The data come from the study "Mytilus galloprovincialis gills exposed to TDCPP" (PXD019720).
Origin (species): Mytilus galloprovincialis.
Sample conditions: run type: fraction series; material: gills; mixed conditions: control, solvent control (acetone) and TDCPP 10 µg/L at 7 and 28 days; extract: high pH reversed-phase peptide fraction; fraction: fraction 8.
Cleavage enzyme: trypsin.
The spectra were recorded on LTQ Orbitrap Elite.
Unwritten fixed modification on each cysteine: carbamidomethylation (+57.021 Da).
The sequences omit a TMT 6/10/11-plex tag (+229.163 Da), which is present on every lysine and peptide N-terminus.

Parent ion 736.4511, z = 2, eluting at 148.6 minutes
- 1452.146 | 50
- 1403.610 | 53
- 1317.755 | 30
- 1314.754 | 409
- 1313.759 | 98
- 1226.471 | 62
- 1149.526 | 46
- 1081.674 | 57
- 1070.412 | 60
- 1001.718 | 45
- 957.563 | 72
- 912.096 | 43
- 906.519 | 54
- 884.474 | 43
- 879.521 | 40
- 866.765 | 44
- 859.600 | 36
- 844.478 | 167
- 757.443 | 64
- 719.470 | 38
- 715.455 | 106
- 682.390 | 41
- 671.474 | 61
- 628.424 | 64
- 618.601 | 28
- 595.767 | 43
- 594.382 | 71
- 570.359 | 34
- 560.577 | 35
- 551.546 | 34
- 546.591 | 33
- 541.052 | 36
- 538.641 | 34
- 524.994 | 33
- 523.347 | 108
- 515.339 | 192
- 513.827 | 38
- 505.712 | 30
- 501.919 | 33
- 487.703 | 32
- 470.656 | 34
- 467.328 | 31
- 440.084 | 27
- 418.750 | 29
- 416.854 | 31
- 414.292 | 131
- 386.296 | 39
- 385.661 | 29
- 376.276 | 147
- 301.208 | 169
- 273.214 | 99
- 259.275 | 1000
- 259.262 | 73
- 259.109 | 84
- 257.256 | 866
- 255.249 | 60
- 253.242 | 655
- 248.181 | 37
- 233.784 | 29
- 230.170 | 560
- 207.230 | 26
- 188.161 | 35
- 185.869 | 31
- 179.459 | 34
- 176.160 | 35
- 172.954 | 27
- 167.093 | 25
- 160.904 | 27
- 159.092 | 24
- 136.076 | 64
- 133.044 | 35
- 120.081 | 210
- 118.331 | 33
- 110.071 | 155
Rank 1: AITISYAFK
Posterior probability: 0.99
Not ruled out: none close
Explained intensity: 30%
Source protein: Splicing factor 3B subunit 4 (MGAL_10B043860, A0A8B6EP51)
Species: Mytilus galloprovincialis
Measured neutral mass: 1470.888 Da
Order taken from the database: none
Fragment assignments: {"376.276": "y1", "523.347": "y2", "594.382": "y3", "757.443": "y4", "844.478": "y5", "957.563": "y6", "301.208": "b1", "414.292": "b2", "515.339": "b3", "628.424": "b4", "715.455": "b5", "273.214": "a1", "386.296": "a2", "120.081": "imm. F", "136.076": "imm. Y", "230.170": "tag ion"}